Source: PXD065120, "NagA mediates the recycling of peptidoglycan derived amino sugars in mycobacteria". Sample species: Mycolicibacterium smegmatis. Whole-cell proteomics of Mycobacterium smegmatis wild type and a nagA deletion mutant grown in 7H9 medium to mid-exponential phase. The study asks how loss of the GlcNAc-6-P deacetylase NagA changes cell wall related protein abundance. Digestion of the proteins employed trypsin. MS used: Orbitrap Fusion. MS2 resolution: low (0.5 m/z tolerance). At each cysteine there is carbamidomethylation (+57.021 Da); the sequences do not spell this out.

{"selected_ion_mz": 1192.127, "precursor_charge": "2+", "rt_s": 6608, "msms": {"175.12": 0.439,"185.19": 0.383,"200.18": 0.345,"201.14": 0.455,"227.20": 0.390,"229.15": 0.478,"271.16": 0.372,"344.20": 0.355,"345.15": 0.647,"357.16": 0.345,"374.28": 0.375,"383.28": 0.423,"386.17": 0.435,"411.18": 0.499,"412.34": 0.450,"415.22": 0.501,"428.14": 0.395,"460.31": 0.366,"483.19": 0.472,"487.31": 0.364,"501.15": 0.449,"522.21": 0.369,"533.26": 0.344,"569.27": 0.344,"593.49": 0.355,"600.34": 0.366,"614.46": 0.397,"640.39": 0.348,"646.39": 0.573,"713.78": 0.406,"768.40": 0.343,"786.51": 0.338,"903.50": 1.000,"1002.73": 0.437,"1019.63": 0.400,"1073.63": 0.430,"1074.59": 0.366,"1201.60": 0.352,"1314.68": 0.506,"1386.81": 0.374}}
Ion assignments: y1+ 175.12; a2+ 201.14; b2+ 229.15; b3+ 344.20; y3+ 345.15; b4+ 415.22; y4+ 460.31; b6+ 614.46; y6+ 646.39; y9+ 903.50; y11+ 1073.63; y11+ iso1 1074.59; y12+ 1201.60; y13+ 1314.68
Proposed sequence: LDDAQAVLTAALQAVGAESVDVAR [0.99]
Modifications: none
Chemical formula: C101H171N29O37
Backbone bonds with an ion: 12 of 23
Protein match: YhaN AAA domain-containing protein (MSMEG_5002, A0R266)
Location: 476-499
Order taken from the database: L1-D2, Q5-A6, V7-A11, A14-V15, G16-E18, S19-V20, V22-A23